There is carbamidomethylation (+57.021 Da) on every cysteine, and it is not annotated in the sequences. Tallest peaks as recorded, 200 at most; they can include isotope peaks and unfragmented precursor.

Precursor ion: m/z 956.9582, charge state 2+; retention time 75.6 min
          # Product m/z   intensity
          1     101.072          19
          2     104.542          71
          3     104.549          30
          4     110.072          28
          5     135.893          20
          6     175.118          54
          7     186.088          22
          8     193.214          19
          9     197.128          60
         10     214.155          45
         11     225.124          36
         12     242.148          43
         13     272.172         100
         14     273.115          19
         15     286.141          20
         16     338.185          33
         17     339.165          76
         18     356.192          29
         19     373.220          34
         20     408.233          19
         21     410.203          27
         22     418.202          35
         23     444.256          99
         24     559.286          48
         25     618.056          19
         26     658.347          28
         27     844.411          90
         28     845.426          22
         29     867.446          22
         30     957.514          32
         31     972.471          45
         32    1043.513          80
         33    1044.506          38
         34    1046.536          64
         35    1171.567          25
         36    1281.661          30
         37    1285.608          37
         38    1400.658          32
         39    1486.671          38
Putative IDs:
1) QLNASNNQAQGEVDATPR | near certain, 99%
Mods: none | Chemical formula: C76H125N27O31 | Monoisotopic mass: 1911.9035 Da | Precursor mass error: -0.9 ppm | Matched intensity: 65% | Cleavages seen: 14 of 17 | Protein match: N-acetyltransferase YedL (L490_3623, A0ABR4RMM7) | Position in protein: 228-245 | Protein's organism: Bordetella bronchiseptica | Neutral mass: 1911.902 Da | Stretches of unproven order: Q1-L2, S5-N6, G11-E12
Peaks accounted for:
  272.172 y2+
  444.256 y4+
  844.411 y8+
  1043.513 y10+
  339.165 b3-NH3+
  175.118 y1+
  559.286 y5+
  214.155 a2+
  972.471 y9+
  242.148 b2+
  1486.671 y14+
  1285.608 y12+
  225.124 b2-NH3+
  373.220 y3+
  338.185 b3-H2O+
  356.192 b3+
  658.347 y6+
  410.203 b4-NH3+
  1171.567 y11+
  186.088 internal-NA
  286.141 internal-GEV
  101.072 a1+

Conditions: The sample analysed here came from Bordetella bronchiseptica. Sample conditions: material: cells; medium: Stainer-Scholte medium. For digestion, trypsin was used. Instrument = Q Exactive.